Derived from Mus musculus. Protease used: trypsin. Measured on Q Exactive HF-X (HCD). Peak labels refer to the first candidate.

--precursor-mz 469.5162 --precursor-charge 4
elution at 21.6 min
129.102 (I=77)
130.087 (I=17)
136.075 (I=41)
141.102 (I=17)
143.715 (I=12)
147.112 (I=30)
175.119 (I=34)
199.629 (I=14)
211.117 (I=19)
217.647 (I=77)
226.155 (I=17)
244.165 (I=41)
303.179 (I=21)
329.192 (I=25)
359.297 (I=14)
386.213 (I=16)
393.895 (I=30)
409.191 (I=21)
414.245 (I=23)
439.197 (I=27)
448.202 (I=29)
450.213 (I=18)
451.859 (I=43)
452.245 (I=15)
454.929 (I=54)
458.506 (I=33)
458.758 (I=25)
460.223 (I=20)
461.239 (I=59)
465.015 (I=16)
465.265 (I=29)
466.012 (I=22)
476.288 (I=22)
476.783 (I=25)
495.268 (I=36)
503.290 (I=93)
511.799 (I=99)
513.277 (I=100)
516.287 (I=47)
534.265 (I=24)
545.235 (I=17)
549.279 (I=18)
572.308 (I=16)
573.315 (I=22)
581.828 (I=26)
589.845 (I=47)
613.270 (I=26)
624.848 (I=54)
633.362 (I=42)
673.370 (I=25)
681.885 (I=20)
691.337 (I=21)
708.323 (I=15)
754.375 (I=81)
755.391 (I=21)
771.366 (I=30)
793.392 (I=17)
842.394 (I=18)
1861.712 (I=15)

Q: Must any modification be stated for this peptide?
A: Modifications to report: none.

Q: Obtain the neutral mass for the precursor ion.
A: It is 1874.036 Da, since (m/z − 1.00728) × 4 gives that value.

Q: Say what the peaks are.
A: 175.119 y1 +R, 414.245 y4 +PAA, 476.288 y9^2+, 511.799 y10^2+ +A, 589.845 y12^2+ +GV, 633.362 y13^2+ +S, 681.885 y14^2+ +P, 454.929 y14^3+, 516.287 y16^3+ +PS, 329.192 b3 +ART, 513.277 b5 +PS, 754.375 b8 +PSG, 503.290 y10-17^2+, 624.848 y13-17^2+, 673.370 y14-17^2+, 211.117 b2-17, 495.268 b5-18, 465.015 prec-18^4+, 465.265 prec-17^4+

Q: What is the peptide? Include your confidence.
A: ARTPSPSGVAAGRPRPAAR
Confidence: 99%

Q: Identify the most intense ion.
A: The ion observed at m/z 513.277 is b5. It represents the first 5 residues (ARTPS), charge 1+.